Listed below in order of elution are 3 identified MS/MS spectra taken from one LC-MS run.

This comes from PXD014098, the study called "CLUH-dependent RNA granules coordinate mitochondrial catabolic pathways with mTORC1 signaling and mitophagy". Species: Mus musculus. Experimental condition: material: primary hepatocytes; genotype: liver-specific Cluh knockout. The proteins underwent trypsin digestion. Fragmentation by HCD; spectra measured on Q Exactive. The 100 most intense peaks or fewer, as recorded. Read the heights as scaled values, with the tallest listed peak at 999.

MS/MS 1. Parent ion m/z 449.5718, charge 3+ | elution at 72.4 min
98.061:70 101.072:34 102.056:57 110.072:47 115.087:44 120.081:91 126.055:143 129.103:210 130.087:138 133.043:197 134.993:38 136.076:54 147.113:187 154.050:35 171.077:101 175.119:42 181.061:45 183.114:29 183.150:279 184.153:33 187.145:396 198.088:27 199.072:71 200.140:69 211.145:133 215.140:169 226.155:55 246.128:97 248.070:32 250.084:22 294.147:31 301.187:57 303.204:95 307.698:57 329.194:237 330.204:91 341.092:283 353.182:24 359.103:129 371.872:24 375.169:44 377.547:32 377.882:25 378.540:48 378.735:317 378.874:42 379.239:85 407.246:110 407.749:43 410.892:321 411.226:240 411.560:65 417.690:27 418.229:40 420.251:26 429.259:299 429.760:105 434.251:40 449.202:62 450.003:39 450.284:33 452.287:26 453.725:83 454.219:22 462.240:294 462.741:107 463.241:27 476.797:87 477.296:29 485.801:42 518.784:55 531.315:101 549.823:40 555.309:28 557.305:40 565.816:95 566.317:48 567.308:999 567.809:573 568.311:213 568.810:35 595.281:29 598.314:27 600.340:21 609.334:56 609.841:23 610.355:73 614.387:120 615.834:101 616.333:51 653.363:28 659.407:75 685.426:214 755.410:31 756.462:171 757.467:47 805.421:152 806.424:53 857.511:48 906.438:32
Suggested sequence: ESC[Carbamidomethyl]LTPKLDGVK, 99%
Formula: C57H99N15O20S
Calculated mass: 1345.6912 Da
Mass error: +1.8 ppm
Neutral mass: 1345.694 Da
Ion assignments:
  147.11 y(1)+ +K
  303.20 y(3)+ +GV
  418.23 y(4)+ +D
  531.32 y(5)+ +L
  659.41 y(6)+ +K
  756.46 y(7)+ +P
  378.74 y(7)++
  857.51 y(8)+ +T
  429.26 y(8)++
  485.80 y(9)++ +L
  565.82 y(10)++ +C[Carbamidomethyl]
  377.55 y(10)+++
  609.33 y(11)++ +S
  129.10 y(1)-H2O+
  130.09 y(1)-NH3+
  420.25 y(8)-H2O++
  476.80 y(9)-H2O++
  557.31 y(10)-NH3++
  199.07 b(2)-H2O+
  359.10 b(3)-H2O+
  102.06 a(1)+
  375.17 C[Carbamidomethyl]LT internal
  610.36 PKLDGV internal
  133.04 immonium C(cam)
  377.88 y(10)+++ M+1
  379.24 y(7)++ M+1
  429.76 y(8)++ M+1
  477.30 y(9)-H2O++ M+1
  566.32 y(10)++ M+1
  609.84 y(11)++ M+1
  757.47 y(7)+ M+1

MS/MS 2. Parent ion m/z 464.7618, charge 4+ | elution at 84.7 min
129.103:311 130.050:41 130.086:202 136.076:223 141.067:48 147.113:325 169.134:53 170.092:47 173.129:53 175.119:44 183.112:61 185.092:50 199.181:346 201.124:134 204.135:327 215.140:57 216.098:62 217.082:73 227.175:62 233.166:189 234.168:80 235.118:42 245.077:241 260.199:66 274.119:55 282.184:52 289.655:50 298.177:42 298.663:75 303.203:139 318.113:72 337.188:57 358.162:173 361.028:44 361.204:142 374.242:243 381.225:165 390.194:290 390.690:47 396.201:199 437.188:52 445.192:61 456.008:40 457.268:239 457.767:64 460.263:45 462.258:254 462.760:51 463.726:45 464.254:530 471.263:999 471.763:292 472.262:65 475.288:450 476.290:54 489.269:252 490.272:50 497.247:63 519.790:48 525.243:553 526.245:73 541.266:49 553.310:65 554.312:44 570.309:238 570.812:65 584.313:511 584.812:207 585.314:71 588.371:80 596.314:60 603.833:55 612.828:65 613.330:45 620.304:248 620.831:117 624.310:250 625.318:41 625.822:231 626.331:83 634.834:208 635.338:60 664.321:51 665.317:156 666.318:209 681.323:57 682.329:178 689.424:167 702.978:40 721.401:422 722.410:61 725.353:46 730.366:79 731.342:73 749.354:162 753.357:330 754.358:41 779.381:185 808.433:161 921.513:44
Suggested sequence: LRLEREGSPETLTNLK, 99%
Formula: C79H138N24O27
Calculated mass: 1855.0163 Da
Mass error: +1.0 ppm
Neutral mass: 1855.018 Da
Ion assignments:
  147.11 y(1)+ +K
  260.20 y(2)+ +L
  374.24 y(3)+ +N
  475.29 y(4)+ +T
  588.37 y(5)+ +L
  689.42 y(6)+ +T
  471.26 b(8)++
  519.79 b(9)++ +P
  584.31 b(10)++ +E
  634.83 b(11)++ +T
  129.10 y(1)-H2O+
  130.09 y(1)-NH3+
  462.26 b(8)-H2O++
  625.82 b(11)-H2O++
  460.26 parent-H2O++++
  462.76 b(8)-H2O++ M+1
  471.76 b(8)++ M+1
  472.26 b(8)++ M+2
  476.29 y(4)+ M+1
  584.81 b(10)++ M+1
  585.31 b(10)++ M+2
  635.34 b(11)++ M+1
Apparently also in the isolation window: LLDELSPATAPHK [z=3] - b(2)+ 227.18, y(3)+ 381.23, y(5)+ 553.31, y(7)+ 721.40, y(8)+ 808.43, y(9)+ 921.51

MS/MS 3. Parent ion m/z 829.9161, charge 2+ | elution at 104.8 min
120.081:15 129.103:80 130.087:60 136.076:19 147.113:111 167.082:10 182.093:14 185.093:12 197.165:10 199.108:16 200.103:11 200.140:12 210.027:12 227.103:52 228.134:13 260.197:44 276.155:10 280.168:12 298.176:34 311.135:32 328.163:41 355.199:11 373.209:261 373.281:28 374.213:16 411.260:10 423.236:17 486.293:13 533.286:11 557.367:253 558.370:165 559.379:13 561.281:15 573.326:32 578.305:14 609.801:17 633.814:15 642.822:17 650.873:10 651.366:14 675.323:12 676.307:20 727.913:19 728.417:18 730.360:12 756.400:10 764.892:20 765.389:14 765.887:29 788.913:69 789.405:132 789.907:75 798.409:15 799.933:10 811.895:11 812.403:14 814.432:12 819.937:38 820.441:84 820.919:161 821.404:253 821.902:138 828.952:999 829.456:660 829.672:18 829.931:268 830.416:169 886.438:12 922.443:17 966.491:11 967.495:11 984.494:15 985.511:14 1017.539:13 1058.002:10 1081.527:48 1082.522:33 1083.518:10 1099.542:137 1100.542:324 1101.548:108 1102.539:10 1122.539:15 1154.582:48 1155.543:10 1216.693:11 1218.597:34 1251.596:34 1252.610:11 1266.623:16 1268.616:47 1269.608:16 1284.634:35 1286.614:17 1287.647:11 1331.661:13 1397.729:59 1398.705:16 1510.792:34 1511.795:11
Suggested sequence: QAQLHDFVM[Oxidation]SLPEK, 99%
Formula: C73H115N19O23S
Calculated mass: 1657.8134 Da
Mass error: +2.6 ppm
Neutral mass: 1657.818 Da
Ion assignments:
  147.11 y(1)+ +K
  276.16 y(2)+ +E
  373.21 y(3)+ +P
  486.29 y(4)+ +L
  573.33 y(5)+ +S
  966.49 y(8)+ +FVM[Oxidation]
  1081.53 y(9)+ +D
  1218.60 y(10)+ +H
  609.80 y(10)++
  1331.66 y(11)+ +L
  730.36 y(12)++ +Q
  765.89 y(13)++ +A
  200.10 b(2)+ +QA
  328.16 b(3)+ +Q
  578.31 b(5)+ +LH
  1286.61 b(11)+
  129.10 y(1)-H2O+
  130.09 y(1)-NH3+
  355.20 y(3)-H2O+
  1154.58 y(10)-CH4SO+
  182.09 b(2)-H2O+
  311.14 b(3)-NH3+
  423.24 b(4)-H2O+
  561.28 b(5)-NH3+
  675.32 b(6)-H2O+
  676.31 b(6)-NH3+
  922.44 b(8)-NH3+
  1155.54 b(10)-H2O+
  1268.62 b(11)-H2O+
  820.92 parent-H2O++
  821.40 parent-NH3++
  280.17 SLP-H2O internal
  298.18 SLP internal
  120.08 immonium F
  374.21 y(3)+ M+1
  821.90 parent-NH3++ M+1
  967.50 y(8)+ M+1
  1082.52 y(9)+ M+1
  1083.52 y(9)+ M+2
Apparently also in the isolation window: NLESRGVEVDPSLIK [z=2] - b(2)+ 228.13, y(2)+ 260.20, y(3)+ 373.28, y(5)+ 557.37, b(7)+ 756.40, b(10)+ 1099.54